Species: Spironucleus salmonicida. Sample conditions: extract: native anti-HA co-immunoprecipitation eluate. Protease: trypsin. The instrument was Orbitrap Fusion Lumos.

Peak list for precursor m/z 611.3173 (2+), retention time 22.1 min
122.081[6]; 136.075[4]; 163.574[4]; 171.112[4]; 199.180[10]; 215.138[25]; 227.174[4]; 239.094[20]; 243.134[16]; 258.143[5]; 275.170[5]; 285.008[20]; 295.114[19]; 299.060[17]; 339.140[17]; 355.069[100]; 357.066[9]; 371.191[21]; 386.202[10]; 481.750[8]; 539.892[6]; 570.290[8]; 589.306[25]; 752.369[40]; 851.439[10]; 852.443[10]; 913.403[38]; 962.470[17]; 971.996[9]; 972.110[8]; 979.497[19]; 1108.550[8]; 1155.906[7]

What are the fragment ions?
275.170 is y2; 589.306 is y4; 752.369 is y5; 851.439 is y6; 979.497 is y7; 243.134 is b2; 371.191 is b3; 258.143 is y2-17; 386.202 is y3-17; 962.470 is y7-17; 215.138 is a2; 136.075 is immonium Y; 852.443 is y6 isotope

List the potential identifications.
IEQVYWQQK (high)

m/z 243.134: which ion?
Ion b2 is the peak at m/z 243.134: the first 2 residues (IE), charge 1+.

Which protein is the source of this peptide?
RAVE protein 1 C terminal domain-containing protein (SS50377_27636, A0A9P8LNH6), residues 286 to 294 (shared; other genes: 1).

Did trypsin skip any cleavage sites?
The peptide contains none.